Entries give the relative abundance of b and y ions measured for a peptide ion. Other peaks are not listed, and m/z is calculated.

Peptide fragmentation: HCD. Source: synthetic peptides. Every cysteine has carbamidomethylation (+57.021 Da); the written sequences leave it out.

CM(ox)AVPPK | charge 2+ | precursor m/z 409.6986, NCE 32
[147.113,22] [y1];[244.166,24] [y2];[308.073,13] [b2];[341.218,100] [y3];
[379.110,34] [b3];[478.179,31] [b4]

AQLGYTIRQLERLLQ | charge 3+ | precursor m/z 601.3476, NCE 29
[147.076,2] [y1];[200.103,49] [b2];[260.160,1] [y2];[313.187,5] [b3];
[370.208,1] [b4];[528.320,2] [y8++];[529.346,1] [y4];[533.272,1] [b5];
[584.862,2] [y9++];[635.385,8] [y10++];[658.388,1] [y5];[716.917,7] [y11++];
[745.428,62] [y12++];[771.472,1] [y6];[771.941,1] [b13++];[801.970,100] [y13++];
[828.483,1] [b14++];[865.999,1] [y14++];[899.531,1] [y7]

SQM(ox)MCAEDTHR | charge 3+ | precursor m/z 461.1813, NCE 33
[156.593,6] [y2++];[175.119,46] [y1];[207.116,27] [y3++];[216.098,67] [b2];
[264.630,9] [y4++];[312.178,31] [y2];[329.151,8] [y5++];[363.133,23] [b3];
[364.670,9] [y6++];[413.226,76] [y3];[444.685,45] [y7++];[494.174,12] [b4];
[510.205,14] [y8++];[528.253,100] [y4];[583.723,22] [y9++];[654.204,5] [b5];
[657.295,76] [y5];[725.242,3] [b6];[728.332,81] [y6];[888.363,69] [y7];
[1019.403,6] [y8]

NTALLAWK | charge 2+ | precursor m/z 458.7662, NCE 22
[147.113,6] [y1];[216.098,48] [b2];[287.135,10] [b3];[315.702,1] [y5++];
[333.192,9] [y2];[400.219,5] [b4];[401.745,9] [y7++];[404.229,19] [y3];
[513.303,2] [b5];[517.313,26] [y4];[584.340,2] [b6];[630.397,49] [y5];
[701.434,100] [y6];[770.420,1] [b7];[802.482,10] [y7]

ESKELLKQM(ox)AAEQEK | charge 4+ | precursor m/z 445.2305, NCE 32
[147.113,27] [y1];[173.092,4] [b3++];[217.082,1] [b2];[276.155,30] [y2];
[302.650,2] [y5++];[345.177,4] [b3];[368.530,1] [b9+++];[404.214,21] [y3];
[474.219,6] [b4];[475.716,1] [y8++];[478.774,10] [b8++];[521.280,3] [y13+++];
[533.257,100] [y4];[539.763,28] [y9++];[550.291,2] [y14+++];[552.292,8] [b9++];
[587.304,12] [b5];[587.810,5] [b10++];[596.306,17] [y10++];[604.294,76] [y5];
[652.848,2] [y11++];[675.331,22] [y6];[700.388,6] [b6];[717.369,3] [y12++];
[822.366,4] [y7];[828.483,4] [b7];[950.425,6] [y8]

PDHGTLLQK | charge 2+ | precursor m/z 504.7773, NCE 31
[147.113,38] [y1];[213.087,14] [b2];[275.171,13] [y2];[350.146,14] [b3];
[367.695,6] [b7++];[388.255,9] [y3];[398.737,100] [y7++];[456.251,36] [y8++];
[501.340,5] [y4];[508.215,7] [b5];[621.299,31] [b6];[659.409,41] [y6];
[734.383,29] [b7];[796.468,22] [y7];[862.442,14] [b8];[911.495,13] [y8]